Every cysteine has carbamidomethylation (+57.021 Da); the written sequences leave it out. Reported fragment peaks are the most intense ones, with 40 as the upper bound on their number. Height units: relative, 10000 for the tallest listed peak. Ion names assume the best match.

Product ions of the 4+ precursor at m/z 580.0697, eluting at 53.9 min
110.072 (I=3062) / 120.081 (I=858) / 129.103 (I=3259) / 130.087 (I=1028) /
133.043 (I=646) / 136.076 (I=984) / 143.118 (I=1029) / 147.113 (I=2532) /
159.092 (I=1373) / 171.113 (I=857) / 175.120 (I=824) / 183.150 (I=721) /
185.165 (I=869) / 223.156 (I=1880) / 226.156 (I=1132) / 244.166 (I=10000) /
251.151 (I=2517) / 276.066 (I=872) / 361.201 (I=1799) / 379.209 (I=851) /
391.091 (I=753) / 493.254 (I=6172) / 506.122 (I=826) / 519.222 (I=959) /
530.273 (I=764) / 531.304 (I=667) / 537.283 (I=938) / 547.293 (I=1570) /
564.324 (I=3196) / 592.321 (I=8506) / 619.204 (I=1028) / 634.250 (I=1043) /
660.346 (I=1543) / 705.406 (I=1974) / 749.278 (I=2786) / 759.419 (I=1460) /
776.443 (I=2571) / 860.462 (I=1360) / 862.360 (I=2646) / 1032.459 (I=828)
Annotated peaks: 147.113 = y1 +K | 129.103 = y1-H2O | 130.087 = y1-NH3 | 564.324 = y11-H2O++ | 120.081 = immonium F | 133.043 = immonium C(cam)
ID: KEETVSIPCKESGVPLGLVFK (low)
Another precursor seems to contribute: HIQNVLAVLDDCDPK (3+, m/z 579.63): 244.166 = y2 | 251.151 = b2 | 379.209 = b3 | 493.254 = b4 | 519.222 = y4 | 592.321 = b5 | 634.250 = y5 | 705.406 = b6 | 749.278 = y6 | 776.443 = b7 | 862.360 = y7

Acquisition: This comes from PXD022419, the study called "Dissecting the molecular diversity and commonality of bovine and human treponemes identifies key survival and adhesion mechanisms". Recorded for this sample: material: cell pellet. Protease used: trypsin. The measurements were made on Q Exactive.